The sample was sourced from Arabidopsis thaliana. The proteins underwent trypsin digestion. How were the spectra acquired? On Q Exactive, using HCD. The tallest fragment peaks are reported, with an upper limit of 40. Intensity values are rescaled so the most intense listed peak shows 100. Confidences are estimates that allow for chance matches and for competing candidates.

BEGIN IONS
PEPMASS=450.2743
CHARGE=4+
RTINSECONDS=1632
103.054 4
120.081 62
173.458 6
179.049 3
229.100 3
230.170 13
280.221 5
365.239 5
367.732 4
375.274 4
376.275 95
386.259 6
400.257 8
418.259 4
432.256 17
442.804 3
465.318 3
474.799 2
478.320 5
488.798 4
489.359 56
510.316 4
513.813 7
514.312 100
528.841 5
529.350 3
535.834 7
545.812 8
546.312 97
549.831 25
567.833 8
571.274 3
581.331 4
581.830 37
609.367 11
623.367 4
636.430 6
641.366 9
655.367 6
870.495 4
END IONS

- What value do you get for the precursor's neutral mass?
  It comes to 1797.068 Da, via (m/z − 1.00728) × 4.

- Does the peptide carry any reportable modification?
  Yes, this peptide carries a TMT 6/10/11-plex tag on the N-terminus, a TMT 6/10/11-plex tag on K1, oxidation on M2 and a TMT 6/10/11-plex tag on K9.

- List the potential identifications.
  [+229.1629]-K[+229.1629]M[+15.9949]ELDAFLK[+229.1629]
Certainty: 99%
Alternatives: none close

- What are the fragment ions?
  y1 (376.275), y2 (489.359), y3 (636.430), b2^2 (367.732), b3^2 (432.256), b4^2 (488.798), b5^2 (546.312), b6^2 (581.830), b7^2 (655.367), imm. F (120.081), cleaved tag (230.170)

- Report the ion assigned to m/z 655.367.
  The peak at m/z 655.367 is the ion b7^2, which here means the first 7 residues (KMELDAF), charge 2+.